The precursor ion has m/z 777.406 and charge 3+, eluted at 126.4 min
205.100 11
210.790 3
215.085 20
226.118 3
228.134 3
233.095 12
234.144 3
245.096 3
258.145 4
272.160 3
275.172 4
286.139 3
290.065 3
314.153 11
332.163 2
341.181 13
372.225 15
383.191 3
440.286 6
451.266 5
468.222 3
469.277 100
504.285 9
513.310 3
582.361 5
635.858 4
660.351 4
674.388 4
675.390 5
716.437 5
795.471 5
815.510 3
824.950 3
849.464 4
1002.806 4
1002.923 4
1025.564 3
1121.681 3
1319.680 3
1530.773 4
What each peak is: 205.100 a_2; 215.085 b_2-H2O; 226.118 int. PQ; 228.134 int. IN; 233.095 b_2; 258.145 y_2-NH3; 272.160 int. TVA; 275.172 y_2; 314.153 b_3-H2O; 332.163 b_3; 372.225 y_3; 440.286 int. INVI; 451.266 y_4-H2O; 469.277 y_4; 582.361 y_5; 795.471 y_7; 849.464 y_16(2+)
Putative IDs:
  MTVATEFGDEKGGVINVIPPQK | 0.90
Modifications: none; Calculated mass: 2329.1988 Da; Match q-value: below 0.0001; Source protein: Sulfide dehydrogenase, flavoprotein subunit (fccB-1, Q8KDN1); Location: 267-288; Observed mass: 2329.196 Da; Stretches of unproven order: M1-T2, A4-E6, F7-I15, N16-V17, Q21-K22

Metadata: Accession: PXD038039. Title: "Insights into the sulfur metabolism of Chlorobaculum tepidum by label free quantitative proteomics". Taxonomy: Chlorobaculum tepidum TLS. The sample: material: whole cell lysate; time: 40 hours post incubation. The digesting enzyme was trypsin. Frag. method: HCD.